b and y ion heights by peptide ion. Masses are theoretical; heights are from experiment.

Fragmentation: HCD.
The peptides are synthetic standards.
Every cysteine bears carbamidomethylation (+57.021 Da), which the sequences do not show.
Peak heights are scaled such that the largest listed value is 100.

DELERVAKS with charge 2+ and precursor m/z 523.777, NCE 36
106.050 11 y1
234.145 31 y2
245.077 100 b2
305.182 8 y3
322.156 4 b5^2
358.161 8 b3
401.743 13 y7^2
404.250 2 y4
466.264 9 y8^2
487.203 3 b4
560.352 19 y5
643.305 60 b5
689.394 61 y6
742.373 37 b6
802.478 91 y7
813.410 92 b7
941.505 16 b8

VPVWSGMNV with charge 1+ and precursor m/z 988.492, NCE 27
197.128 19 b2
232.129 10 y2
296.197 35 b3
482.276 80 b4
507.223 15 y5
569.308 63 b5
626.330 32 b6
693.302 100 y6
757.370 84 b7
871.413 84 b8
889.424 76 y8

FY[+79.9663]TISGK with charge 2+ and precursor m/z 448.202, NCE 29
147.113 87 y1
204.134 93 y2
291.166 100 y3
391.105 69 b2
404.250 19 y4
492.153 53 b3
505.298 81 y5
605.237 4 b4
748.328 99 y6

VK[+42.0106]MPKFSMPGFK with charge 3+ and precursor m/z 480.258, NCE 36
147.113 30 y1
224.631 3 y4^2
270.181 55 b2
294.181 19 y2
351.203 18 y3
401.222 13 b3
448.255 100 y4
471.249 5 y8^2
519.776 13 y9^2
579.296 12 y5
666.328 27 y6
670.349 4 y11^2
813.396 45 y7
941.491 13 y8
1038.544 26 y9

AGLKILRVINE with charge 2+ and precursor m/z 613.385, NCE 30
129.066 4 b2
148.060 9 y1
242.150 10 b3
262.103 30 y2
370.245 12 b4
375.187 6 y3
376.761 6 b7^2
426.295 13 b8^2
482.837 36 b9^2
483.329 38 b5
492.814 66 y8^2
539.858 31 b10^2
549.356 18 y9^2
577.866 15 y10^2
596.413 13 b6
630.357 22 y5
743.441 82 y6
752.514 7 b7
851.583 11 b8
856.525 100 y7
964.667 22 b9
984.620 31 y8

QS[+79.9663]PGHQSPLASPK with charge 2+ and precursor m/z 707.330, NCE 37
147.113 23 y1
244.166 100 y2
296.064 3 b2
331.198 34 y3
402.235 6 y4
482.764 13 y9^2
559.801 16 y11^2
612.372 22 y6
699.404 17 y7
827.462 19 y8
964.521 5 y9
1021.543 5 y10
1118.595 5 y11

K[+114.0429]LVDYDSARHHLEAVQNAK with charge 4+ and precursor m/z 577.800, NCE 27
147.113 8 y1
218.150 2 y2
332.193 3 y3
356.229 15 b2
436.745 5 y8^2
455.298 7 b3
460.251 5 y4
479.573 17 b11^3
487.595 26 y13^3
505.275 12 y9^2
517.267 15 b12^3
559.320 11 y5
560.281 22 b13^3
570.325 11 b4
573.804 22 y10^2
580.292 28 y15^3
583.960 9 b14^3
616.983 4 b15^3
618.634 21 y16^3
630.357 22 y6
650.326 18 b10^2
651.657 100 y17^3
659.669 7 b16^3
689.352 29 y18^3
697.684 7 b17^3
718.855 27 b11^2
721.363 3 b18^3
730.889 6 y13^2
733.388 3 b5
759.400 40 y7
775.397 3 b12^2
788.403 5 y14^2
848.415 5 b6
869.935 4 y15^2
872.484 7 y8
875.437 2 b14^2
924.971 3 b15^2
927.448 5 y16^2
976.982 3 y17^2